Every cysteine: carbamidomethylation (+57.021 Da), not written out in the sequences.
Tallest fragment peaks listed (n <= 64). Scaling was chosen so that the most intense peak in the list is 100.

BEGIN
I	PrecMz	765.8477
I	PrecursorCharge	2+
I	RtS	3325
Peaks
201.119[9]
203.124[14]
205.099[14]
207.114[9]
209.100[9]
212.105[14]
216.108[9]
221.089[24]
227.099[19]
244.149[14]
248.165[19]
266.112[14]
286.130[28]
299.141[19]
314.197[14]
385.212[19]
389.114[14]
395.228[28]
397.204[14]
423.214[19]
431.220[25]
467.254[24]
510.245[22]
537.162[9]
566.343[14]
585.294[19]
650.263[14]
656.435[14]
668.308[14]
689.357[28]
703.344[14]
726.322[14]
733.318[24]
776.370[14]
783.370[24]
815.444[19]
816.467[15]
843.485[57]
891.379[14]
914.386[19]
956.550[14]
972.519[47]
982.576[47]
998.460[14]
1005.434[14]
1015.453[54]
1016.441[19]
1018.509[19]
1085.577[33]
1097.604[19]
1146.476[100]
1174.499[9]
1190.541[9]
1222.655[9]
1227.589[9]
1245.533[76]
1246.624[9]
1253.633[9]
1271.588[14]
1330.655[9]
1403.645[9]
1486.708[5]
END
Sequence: ADVVMTMDSADFTK 90%
Elemental formula: C64H103N15O24S2
Calculated mass: 1529.6742 Da
Precursor mass error: +4.4 ppm
Backbone bonds with an ion: 6 of 13
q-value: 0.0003
Source protein: Hydroxysteroid dehydrogenase-like protein 2 (hsdl2, A0A8K9WQH6)
Position in protein: 384-397
Measured neutral mass: 1529.681 Da
Stretches of unproven order: A1-V3, M7-D11, T13-K14
Assignments: y2 = 248.17 | b4 = 385.21 | y3 = 395.23 | y8 = 914.39 | y9 = 1015.45 | y10 = 1146.48 | y11 = 1245.53

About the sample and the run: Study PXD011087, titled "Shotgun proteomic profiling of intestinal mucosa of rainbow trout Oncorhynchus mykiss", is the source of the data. The biological material was derived from Oncorhynchus mykiss. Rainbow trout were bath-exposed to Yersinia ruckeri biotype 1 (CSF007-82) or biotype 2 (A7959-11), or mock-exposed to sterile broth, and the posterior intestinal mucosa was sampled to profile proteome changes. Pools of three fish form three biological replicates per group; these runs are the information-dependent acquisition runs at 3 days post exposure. The sample: material: posterior intestinal mucosa; treatment: Yersinia ruckeri biotype 1 (CSF007-82) bath exposure; time: 3 days post exposure; extract: FASP tryptic digest. Digestion of the proteins employed trypsin. Tandem mass spectra were obtained on TripleTOF 5600.